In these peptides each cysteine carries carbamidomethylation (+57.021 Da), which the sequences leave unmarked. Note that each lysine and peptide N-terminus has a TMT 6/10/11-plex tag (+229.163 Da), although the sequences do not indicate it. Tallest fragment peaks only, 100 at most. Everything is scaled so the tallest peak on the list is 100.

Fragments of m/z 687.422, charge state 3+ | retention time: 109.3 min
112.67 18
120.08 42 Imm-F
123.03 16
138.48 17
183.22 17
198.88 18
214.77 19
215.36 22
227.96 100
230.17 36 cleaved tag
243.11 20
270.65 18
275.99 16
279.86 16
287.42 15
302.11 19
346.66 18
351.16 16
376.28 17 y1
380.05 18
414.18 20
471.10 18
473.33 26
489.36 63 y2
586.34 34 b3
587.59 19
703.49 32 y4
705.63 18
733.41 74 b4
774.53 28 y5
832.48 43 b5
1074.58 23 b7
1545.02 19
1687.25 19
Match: QVEFVQNVIATILK [near certain]
Modifications: only the fixed ones
Calculated mass: 2059.2447 Da
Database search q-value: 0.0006
Protein: Rho GTPase-activating protein 190 (RhoGAPp190, Q9VX32)
Protein positions: 167-180
Measured neutral mass: 2059.244 Da
Residues whose order the peaks leave open: Q1-E3, Q6-N7, V8-I9, T11-I12

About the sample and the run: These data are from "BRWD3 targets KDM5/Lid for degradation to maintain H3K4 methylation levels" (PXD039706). organism=Drosophila melanogaster. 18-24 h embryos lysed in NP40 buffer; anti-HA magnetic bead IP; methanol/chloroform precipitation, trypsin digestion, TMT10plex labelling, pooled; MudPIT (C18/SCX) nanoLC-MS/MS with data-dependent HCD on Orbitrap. Experimental condition: material: embryos; time: 18-24 h after egg laying; extract: anti-HA immunoprecipitation; mixed conditions: BRWD3-HA IP and Oregon-R control IP, 3 replicates each. Proteolysis: trypsin. Precursors were fragmented using HCD; instrument: Orbitrap Fusion.